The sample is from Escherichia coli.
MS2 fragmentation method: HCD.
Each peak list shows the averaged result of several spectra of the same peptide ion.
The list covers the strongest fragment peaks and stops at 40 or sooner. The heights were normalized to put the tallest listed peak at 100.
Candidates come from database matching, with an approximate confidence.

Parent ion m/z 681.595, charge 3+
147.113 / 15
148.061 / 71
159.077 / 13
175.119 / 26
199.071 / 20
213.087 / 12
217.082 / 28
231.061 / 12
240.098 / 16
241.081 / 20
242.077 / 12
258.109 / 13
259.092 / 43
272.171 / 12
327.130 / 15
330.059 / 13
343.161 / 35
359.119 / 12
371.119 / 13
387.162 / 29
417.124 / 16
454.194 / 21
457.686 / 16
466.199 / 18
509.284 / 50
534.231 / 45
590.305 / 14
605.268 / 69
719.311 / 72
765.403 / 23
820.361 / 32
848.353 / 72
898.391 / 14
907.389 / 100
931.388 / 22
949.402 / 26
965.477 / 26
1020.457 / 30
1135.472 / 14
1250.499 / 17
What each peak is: 148.06 y_1 +E | 387.16 b_3 +RDD | 534.23 b_4 +F | 605.27 b_5 +A | 719.31 b_6 +N | 848.35 b_7 +E | 949.40 b_8 +T | 1135.47 b_10 +AD | 1250.50 b_11 +D | 259.09 y_2-H2O | 931.39 b_8-H2O | 466.20 b_8-H2O^2 | 820.36 a_7 | 199.07 SE-H2O internal | 217.08 SE internal | 231.06 DD internal | 258.11 ADA internal | 359.12 DAGD internal | 417.12 DDAD internal
Ranked matches:
- RDDFANETADDADAGDSEE (99%)
Mods: none
Bonds covered: 9 of 18